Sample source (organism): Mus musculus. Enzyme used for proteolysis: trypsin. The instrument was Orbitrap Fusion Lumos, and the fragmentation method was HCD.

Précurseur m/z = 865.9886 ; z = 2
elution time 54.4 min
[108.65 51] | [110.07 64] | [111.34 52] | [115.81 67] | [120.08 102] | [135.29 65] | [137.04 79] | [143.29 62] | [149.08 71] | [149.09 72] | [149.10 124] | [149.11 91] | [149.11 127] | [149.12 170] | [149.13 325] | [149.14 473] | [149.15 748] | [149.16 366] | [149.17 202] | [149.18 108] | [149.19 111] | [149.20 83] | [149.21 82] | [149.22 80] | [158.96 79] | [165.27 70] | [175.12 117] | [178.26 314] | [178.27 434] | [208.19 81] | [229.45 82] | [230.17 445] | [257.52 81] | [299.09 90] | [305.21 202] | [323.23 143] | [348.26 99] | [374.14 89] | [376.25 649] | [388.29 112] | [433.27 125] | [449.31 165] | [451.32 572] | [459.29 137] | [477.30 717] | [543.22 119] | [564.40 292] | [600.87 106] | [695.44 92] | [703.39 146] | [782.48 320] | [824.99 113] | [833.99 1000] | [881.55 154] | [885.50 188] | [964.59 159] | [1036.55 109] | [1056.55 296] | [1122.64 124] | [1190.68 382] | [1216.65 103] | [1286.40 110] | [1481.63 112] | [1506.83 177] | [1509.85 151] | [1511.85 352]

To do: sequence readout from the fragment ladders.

Charge 2+ and m/z 865.9886 put the neutral mass of the precursor at 1729.963 Da.

y-ion ladder, read starting at the C-terminus, from H2O plus a proton (19.018):
y1 451.32: +432.30 = K(+304.21)
y2 564.40: +113.08 = L/I
y3 695.44: +131.04 = M
y4 782.48: +87.04 = S
y5 881.55: +99.07 = V
Subtract the last y ion from the whole peptide (MH+): 849.42 = a gap of unknown composition

b series from the N-terminal end, starting value H+ (1.007):
b1 376.25: +375.24 = A with the terminal +304.21
b2 477.30: +101.05 = T
b4 703.39: +226.09 = a mass that would fit E + P

Joining the ladders at b 703.39 and y 881.55: 147.04 = M(+15.99)

What the steps support is [TMTpro]-AT[gap 226.09]M[Oxidation]VSMLK[TMTpro]; they leave the rest open. Any L could be I.

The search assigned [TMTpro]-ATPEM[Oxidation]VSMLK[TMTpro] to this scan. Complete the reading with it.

Gap 226.09 -> PE (226.095)
The peptide's calculated mass is 1729.960 Da.

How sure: 99%
Ions assigned: 833.99 -> precursor-CH4SO²⁺ | 477.30 -> b2 | 376.25 -> b1 | 451.32 -> y1 | 1190.68 -> y8-CH4SO | 782.48 -> y4 | 564.40 -> y2 | 305.21 -> cleaved tag | 885.50 -> b6-CH4SO | 449.31 -> a2 | 964.59 -> y6-CH4SO | 881.55 -> y5 | 703.39 -> b4 | 459.29 -> b2-H2O | 1216.65 -> b9-CH4SO | 348.26 -> a1 | 695.44 -> y3 | 374.14 -> internal PEM[Oxidation]